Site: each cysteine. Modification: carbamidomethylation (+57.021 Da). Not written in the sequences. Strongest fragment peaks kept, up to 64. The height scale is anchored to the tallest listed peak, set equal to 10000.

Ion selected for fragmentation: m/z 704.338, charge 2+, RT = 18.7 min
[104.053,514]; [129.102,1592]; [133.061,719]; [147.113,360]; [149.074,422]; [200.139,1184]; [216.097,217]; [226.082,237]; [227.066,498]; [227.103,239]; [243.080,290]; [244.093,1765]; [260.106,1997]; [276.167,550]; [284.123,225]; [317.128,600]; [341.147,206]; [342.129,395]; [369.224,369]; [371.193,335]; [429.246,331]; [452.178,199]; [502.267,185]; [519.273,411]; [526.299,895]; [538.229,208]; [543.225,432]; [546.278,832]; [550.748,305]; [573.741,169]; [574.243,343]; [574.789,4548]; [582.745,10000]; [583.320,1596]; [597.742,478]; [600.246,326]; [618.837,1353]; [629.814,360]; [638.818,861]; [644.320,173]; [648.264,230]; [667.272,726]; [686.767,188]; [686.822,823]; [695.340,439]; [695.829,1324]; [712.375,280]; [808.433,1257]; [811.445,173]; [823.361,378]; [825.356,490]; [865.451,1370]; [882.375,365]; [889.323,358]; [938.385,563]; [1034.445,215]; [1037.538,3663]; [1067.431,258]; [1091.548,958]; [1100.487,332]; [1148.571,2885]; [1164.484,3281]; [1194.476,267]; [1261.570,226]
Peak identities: y1 +K = 147.113; y4 +PGQ = 429.246; y5 +P = 526.299; y6 +G = 583.320; y8 +PQ = 808.433; y9 +G = 865.451; y11 +PE = 1091.548; y11++ = 546.278; y12 +G = 1148.571; y12++ = 574.789; y13++ +Q = 638.818; b2 +MQ = 260.106; b3 +G = 317.128; b5 +PE = 543.225; b6 +G = 600.246; b8 +PQ = 825.356; b9 +G = 882.375; b13 = 1261.570; y1-H2O = 129.102; y13-H2O++ = 629.814; b2-NH3 = 243.080; prec-NH3++ = 695.829; PE internal = 227.103; GPE internal = 284.123; GPEG internal = 341.147; M immonium = 104.053
Best candidate: MQGPEGPQGPPGQK [almost certain]
Formula: C59H94N18O20S | Share of listed intensity explained: 43% | Bonds covered: 9 of 13 | Neutral mass: 1406.661 Da

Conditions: Conditions of this sample: run type: standard. Fragmentation type: HCD. Sample: chemically synthesised peptides.